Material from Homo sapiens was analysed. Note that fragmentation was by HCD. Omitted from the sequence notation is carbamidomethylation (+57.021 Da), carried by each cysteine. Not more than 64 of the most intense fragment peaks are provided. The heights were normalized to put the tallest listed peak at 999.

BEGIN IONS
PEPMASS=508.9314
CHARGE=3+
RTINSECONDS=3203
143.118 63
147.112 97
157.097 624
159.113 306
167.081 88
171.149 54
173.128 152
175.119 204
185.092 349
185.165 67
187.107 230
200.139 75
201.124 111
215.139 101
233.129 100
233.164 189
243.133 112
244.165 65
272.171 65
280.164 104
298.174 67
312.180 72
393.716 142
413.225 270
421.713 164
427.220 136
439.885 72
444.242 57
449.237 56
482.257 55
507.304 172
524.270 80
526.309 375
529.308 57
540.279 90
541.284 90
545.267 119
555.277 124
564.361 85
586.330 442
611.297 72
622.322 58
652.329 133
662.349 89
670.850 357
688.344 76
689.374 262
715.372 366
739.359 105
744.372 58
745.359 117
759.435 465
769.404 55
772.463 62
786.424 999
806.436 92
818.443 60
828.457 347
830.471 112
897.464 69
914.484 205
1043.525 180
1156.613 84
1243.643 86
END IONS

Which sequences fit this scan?
SPPSLEQPYLTHR, almost certain, 99%

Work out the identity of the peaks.
* 157.097 = a_2
* 167.081 = b_2-H2O
* 173.128 = internal SL-CO
* 175.119 = y_1
* 185.092 = b_2
* 201.124 = internal SL
* 215.139 = internal LT
* 243.133 = internal LE
* 280.164 = internal PSL-H2O
* 298.174 = internal PSL
* 312.180 = y_2
* 393.716 = y_6++
* 413.225 = y_3
* 427.220 = internal PSLE
* 482.257 = b_5
* 524.270 = internal PPSLE
* 526.309 = y_4
* 555.277 = internal PSLEQ
* 611.297 = b_6
* 622.322 = y_10++
* 652.329 = internal PPSLEQ
* 670.850 = y_11++
* 689.374 = y_5
* 739.359 = b_7
* 769.404 = y_6-NH3
* 786.424 = y_6
* 897.464 = y_7-NH3
* 914.484 = y_7
* 1043.525 = y_8
* 1156.613 = y_9
* 1243.643 = y_10